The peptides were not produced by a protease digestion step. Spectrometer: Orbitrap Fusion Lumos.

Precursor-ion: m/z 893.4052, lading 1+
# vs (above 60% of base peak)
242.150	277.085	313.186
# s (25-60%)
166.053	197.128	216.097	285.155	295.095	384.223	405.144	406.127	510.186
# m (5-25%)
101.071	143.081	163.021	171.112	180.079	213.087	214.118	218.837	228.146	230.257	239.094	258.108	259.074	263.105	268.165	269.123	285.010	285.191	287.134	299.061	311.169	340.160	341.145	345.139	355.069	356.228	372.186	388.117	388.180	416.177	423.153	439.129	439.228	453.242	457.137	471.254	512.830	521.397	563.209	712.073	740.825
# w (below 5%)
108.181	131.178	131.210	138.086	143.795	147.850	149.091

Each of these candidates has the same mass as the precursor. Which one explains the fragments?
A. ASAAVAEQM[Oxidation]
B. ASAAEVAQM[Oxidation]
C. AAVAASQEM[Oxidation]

Candidate C, AAVAASQEM[Oxidation]. The number of matched b and y ions is 3 for A, 1 for B and 9 for C.

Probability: 99%
Annotated peaks: 277.085 y2-H2O | 242.150 b3 | 313.186 b4 | 295.095 y2 | 166.053 y1 | 405.144 y3-H2O | 510.186 y4 | 384.223 b5 | 345.139 int(SQE) | 143.081 b2 | 285.191 a4 | 416.177 int(ASQE) | 563.209 y5-H2O | 287.134 int(ASQ) | 453.242 b6-H2O | 471.254 b6 | 423.153 y3 | 269.123 int(ASQ-H2O) | 356.228 a5 | 101.071 immonium Q